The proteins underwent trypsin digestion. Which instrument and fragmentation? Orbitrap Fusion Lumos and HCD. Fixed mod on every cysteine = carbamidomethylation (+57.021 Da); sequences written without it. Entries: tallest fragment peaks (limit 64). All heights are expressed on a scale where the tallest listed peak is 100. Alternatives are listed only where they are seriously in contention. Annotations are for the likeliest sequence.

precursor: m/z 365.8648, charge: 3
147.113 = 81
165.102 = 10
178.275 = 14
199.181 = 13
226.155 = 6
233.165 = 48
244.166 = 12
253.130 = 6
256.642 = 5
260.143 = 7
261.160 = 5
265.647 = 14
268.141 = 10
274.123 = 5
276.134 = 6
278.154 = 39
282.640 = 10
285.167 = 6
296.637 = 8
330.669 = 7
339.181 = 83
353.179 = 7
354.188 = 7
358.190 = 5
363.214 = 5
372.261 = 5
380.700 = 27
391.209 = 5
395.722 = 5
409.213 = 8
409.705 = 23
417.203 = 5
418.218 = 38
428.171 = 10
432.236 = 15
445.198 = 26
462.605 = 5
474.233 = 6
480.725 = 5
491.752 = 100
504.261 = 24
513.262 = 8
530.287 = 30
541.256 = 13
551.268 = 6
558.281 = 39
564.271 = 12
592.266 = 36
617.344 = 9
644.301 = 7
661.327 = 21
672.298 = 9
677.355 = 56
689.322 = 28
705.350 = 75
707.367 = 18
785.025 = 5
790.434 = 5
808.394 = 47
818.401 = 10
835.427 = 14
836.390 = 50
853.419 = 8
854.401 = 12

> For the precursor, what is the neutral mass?
1094.573 Da, where the mass equals 3 times (m/z − 1.00728).

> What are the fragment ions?
y1 at 147.113, y2 at 278.154, y4 at 551.268, y4^2+ at 276.134, y5 at 707.367, y5^2+ at 354.188, y6 at 835.427, y6^2+ at 418.218, y7^2+ at 491.752, b2 at 261.160, b5 at 705.350, b5^2+ at 353.179, y2-18 at 260.143, y6-17 at 818.401, y6-17^2+ at 409.705, a2 at 233.165, a5 at 677.355, int FQR at 432.236, int QRC at 445.198, int QRCL at 558.281, int FQRC at 592.266

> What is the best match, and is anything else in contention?
LFQRCLMK
Confidence in the match: confident, 99%